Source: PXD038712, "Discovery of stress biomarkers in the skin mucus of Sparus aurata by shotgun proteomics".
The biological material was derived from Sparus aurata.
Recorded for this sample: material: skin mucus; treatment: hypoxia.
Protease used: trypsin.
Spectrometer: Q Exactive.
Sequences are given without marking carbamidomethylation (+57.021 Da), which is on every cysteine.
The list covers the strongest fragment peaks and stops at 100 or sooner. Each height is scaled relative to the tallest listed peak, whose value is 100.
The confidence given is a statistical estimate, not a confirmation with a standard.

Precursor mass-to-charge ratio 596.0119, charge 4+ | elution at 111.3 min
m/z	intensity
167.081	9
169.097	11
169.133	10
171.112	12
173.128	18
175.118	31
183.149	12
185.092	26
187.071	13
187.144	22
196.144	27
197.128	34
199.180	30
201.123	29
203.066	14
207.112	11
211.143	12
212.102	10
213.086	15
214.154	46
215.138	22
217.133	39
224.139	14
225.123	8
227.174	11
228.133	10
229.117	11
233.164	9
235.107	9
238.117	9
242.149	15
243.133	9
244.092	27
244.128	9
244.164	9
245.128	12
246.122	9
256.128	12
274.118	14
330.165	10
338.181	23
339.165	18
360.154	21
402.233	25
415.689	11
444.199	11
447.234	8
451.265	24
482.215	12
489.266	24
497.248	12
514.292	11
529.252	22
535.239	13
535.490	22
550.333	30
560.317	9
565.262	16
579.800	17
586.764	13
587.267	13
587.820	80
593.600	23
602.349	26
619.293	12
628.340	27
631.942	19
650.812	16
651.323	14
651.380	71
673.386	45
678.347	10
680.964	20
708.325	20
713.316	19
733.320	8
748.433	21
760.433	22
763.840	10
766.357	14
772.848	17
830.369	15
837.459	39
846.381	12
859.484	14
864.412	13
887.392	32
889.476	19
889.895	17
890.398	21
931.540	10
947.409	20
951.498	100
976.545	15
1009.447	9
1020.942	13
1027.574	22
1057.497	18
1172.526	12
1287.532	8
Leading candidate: GADPFDSFEDKDGLGPHNFCR
ID confidence: very strong
Explained intensity: 27% | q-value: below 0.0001 | Neutral mass: 2380.018 Da
Assignments: y(1) (175.118) | internal-GLG (228.133) | b(3) (244.092) | internal-DPF (360.154) | y(6)++ (415.689) | y(7)++ (444.199) | y(3) (482.215) | y(9)++ (529.252) | y(18)++++ (535.239) | y(18)++++ M+1 (535.490) | y(10)++ (586.764) | y(10)++ M+1 (587.267) | y(15)+++ (593.600) | y(16)+++ (631.942) | y(11)++ (650.812) | y(17)+++ (680.964) | y(12)++ (708.325) | y(18)+++ (713.316) | y(5) (733.320) | y(13)-H2O++ (763.840) | y(13)++ (772.848) | y(6) (830.369) | y(14)++ (846.381) | y(7) (887.392) | y(15)++ (889.895) | y(15)++ M+1 (890.398) | y(16)++ (947.409) | y(17)++ (1020.942) | y(9) (1057.497) | y(10) (1172.526)
Probably mixed in: GTASIMSIPASVAISPSAK [z=3] - y(4) (402.233) | y(5) (489.266) | y(6) (602.349) | y(7) (673.386) | y(9) (859.484) | y(11) (1027.574)